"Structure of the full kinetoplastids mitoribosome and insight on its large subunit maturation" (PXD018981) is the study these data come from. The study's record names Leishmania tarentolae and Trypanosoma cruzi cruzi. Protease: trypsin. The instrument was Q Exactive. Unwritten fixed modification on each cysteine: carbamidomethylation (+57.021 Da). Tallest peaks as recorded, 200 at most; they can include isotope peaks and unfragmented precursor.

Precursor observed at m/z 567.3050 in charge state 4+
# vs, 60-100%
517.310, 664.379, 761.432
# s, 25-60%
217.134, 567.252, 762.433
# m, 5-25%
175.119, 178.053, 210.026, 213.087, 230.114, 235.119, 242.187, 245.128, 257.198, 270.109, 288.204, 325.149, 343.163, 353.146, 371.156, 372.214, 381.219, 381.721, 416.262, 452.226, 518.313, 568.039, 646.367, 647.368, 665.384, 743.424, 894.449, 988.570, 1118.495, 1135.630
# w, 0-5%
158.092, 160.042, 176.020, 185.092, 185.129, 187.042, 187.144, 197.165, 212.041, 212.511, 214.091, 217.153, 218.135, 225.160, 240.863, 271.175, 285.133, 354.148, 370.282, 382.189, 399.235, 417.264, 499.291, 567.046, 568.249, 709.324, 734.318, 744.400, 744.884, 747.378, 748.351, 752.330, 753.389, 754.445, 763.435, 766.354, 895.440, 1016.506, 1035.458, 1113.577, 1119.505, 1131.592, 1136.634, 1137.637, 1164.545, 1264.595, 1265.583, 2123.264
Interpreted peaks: 175.119 y1+, 288.204 y2+, 416.262 y3+, 517.310 y4+, 664.379 y5+, 761.432 y6+, 381.219 y6++, 242.187 b2+, 370.282 b3+, 754.445 b7+, 1135.630 b10+, 753.389 b14++, 158.092 y1-NH3+, 271.175 y2-NH3+, 399.235 y3-NH3+, 646.367 y5-H2O+, 743.424 y6-H2O+, 744.400 y6-NH3+, 372.214 y6-H2O++, 1113.577 y10-H2O+, 225.160 b2-NH3+, 744.884 b14-NH3++, 185.092 int. PD-CO, 213.087 int. PD, 217.134 int. FP-CO, 230.114 int. TQ, 235.119 int. PH, 245.128 int. FP, 257.198 int. KK, 270.109 int. PDG, 285.133 int. HF, 371.156 int. PDGT, 382.189 int. PHF, 214.091 int. PD iso1, 218.135 int. FP-CO iso1, 381.721 y6++ iso1, 417.264 y3+ iso1, 518.313 y4+ iso1, 647.368 y5-H2O+ iso1, 665.384 y5+ iso1, 762.433 y6+ iso1, 763.435 y6+ iso2, 1136.634 b10+ iso1, 1137.637 b10+ iso2
Likeliest peptide: IKKGPETPHFPDGTPFTQIR
P(correct): 0.99
Mods: none; Formula: C104H160N28O29; Calculated mass: 2265.1906 Da; Explained intensity: 74%; Backbone bonds with an ion: 10 of 19; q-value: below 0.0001; Organism: Leishmania tarentolae; Observed mass: 2265.191 Da; Order not fixed by the main ion series: I1-K2, G4-T7, P8-F10, P11-T14